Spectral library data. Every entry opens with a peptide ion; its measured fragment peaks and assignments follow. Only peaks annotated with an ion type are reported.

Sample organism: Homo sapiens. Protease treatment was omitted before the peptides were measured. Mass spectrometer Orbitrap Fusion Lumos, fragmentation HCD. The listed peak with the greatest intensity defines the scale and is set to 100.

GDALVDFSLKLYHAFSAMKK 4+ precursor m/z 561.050
	110.07;14 (imm. H)
	120.08;32 (imm. F)
	129.10;51 (y1-H2O)
	136.08;16 (imm. Y)
	145.06;17 (a2)
	147.11;19 (y1)
	157.13;40 (internal AL-CO)
	173.06;36 (b2)
	185.13;22 (internal AL)
	215.10;14 (internal VD)
	244.09;45 (b3)
	557.64;25 (y14 3+)
	557.98;30 (y14 3+ iso1)
	595.98;29 (y15 3+)
	596.32;35 (y15 3+ iso1)
	629.01;79 (y16 3+)
	629.34;100 (y16 3+ iso1)
	662.36;20 (y11 2+)
	666.70;25 (y17 3+)
	667.04;36 (y17 3+ iso1)
	711.39;23 (y6)
	762.43;27 (y13 2+)
	782.42;27 (y7)
	835.96;39 (y14 2+)
	836.46;44 (y14 2+ iso1)
	893.47;72 (y15 2+)
	943.00;25 (y16 2+)
Confidence: almost certain

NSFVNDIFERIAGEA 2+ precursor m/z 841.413
	120.08;90 (imm. F)
	129.07;8 (internal AG)
	159.08;7 (internal GE-CO)
	174.09;14 (a2)
	184.07;7 (b2-H2O)
	187.07;17 (internal GE)
	201.09;10 (y2-H2O)
	202.08;23 (b2)
	258.11;9 (y3-H2O)
	331.14;28 (b3-H2O)
	332.12;9 (b3-NH3)
	349.15;75 (b3)
	448.22;12 (b4)
	616.34;16 (y6)
	745.39;11 (y7)
	892.45;65 (y8)
	1005.54;34 (y9)
	1120.56;26 (y10)
	1217.58;9 (y11-NH3)
	1222.59;9 (b10)
	1234.60;100 (y11)
	1333.68;47 (y12)
	1406.70;9 (b12)
	1480.74;15 (y13)
Confidence: almost certain